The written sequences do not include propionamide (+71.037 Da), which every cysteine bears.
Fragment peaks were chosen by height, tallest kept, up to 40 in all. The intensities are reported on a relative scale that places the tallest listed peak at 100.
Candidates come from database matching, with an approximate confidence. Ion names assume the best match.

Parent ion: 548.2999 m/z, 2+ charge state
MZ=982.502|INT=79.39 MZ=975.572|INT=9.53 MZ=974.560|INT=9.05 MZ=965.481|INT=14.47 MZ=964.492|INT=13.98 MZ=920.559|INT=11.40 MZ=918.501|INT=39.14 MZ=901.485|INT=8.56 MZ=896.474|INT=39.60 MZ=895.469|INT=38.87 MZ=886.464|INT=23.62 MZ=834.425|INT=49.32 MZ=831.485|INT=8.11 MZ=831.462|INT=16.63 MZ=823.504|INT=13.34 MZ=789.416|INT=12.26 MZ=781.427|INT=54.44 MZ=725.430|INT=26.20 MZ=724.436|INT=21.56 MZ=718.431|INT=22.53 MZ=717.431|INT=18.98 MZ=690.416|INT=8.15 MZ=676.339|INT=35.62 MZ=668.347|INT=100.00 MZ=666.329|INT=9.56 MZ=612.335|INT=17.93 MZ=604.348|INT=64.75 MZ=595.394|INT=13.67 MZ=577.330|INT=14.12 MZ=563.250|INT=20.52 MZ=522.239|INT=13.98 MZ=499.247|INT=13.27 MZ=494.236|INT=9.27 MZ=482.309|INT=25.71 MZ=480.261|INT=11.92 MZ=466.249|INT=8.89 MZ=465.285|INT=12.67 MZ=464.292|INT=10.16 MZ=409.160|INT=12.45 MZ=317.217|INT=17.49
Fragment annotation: 317.217 (y3), 464.292 (y4), 604.348 (y6-CH4SO), 668.347 (y6), 717.431 (y7-CH4SO), 781.427 (y7), 895.469 (y8), 896.474 (y8 isotope), 918.501 (y9-CH4SO), 964.492 (y9-H2O), 965.481 (y9-NH3), 982.502 (y9)
Sequence: ISNLGM[Oxidation]FGIK (0.99)
Elemental formula: C49H82N12O14S | Theoretical neutral mass: 1094.5794 Da | Precursor error: +5.3 ppm | Matched intensity: 52% | Bonds covered: 6 of 9 | Protein: Dihydrolipoyllysine-residue acetyltransferase component of pyruvate dehydrogenase complex, mitochondrial (DLAT, P10515) | Species: Homo sapiens

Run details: This sample is of Homo sapiens origin. Conditions of this sample: material: cerebral cortex; clinical group: chronic traumatic encephalopathy; extract: sarkosyl-insoluble fraction. The digest was prepared with trypsin. The instrument was timsTOF Pro.